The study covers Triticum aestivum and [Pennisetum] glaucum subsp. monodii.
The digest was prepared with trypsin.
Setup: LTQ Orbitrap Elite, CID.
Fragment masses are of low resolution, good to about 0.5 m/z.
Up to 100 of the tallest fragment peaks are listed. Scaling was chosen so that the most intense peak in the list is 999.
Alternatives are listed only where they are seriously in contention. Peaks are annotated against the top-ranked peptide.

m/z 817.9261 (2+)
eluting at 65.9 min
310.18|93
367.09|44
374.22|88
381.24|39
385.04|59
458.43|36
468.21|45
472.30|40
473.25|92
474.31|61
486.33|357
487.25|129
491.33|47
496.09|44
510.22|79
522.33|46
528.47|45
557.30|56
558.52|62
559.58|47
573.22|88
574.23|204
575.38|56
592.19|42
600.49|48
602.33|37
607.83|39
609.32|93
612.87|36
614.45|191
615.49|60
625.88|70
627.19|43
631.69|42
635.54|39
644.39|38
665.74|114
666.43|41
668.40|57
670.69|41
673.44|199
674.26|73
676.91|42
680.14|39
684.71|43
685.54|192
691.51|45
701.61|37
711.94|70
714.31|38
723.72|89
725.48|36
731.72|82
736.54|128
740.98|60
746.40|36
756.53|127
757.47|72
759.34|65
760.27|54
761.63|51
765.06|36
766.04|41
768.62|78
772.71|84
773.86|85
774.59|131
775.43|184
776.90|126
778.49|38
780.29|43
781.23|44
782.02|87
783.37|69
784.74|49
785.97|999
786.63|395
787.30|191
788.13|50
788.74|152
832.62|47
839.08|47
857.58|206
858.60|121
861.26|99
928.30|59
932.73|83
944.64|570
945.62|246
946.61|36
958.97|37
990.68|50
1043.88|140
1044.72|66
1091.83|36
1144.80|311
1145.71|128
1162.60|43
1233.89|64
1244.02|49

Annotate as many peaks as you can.
374.22 (b3-H2O); 473.25 (b4-H2O); 486.33 (y4); 487.25 (y4 iso1); 491.33 (b4); 574.23 (b5-H2O); 575.38 (b5-H2O iso1); 614.45 (y5); 615.49 (y5 iso1); 673.44 (b6-H2O); 674.26 (b6-H2O iso1); 685.54 (y6); 691.51 (b6); 723.72 (y14^2); 756.53 (y7); 757.47 (y7 iso1); 778.49 (b7); 857.58 (y8); 858.60 (y8 iso1); 944.64 (y9); 945.62 (y9 iso1); 1144.80 (y11); 1145.71 (y11 iso1)

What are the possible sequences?
(ac)-M(ox)DSVTVSTAAKPTLR, confident

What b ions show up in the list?
b4, b6 and b7.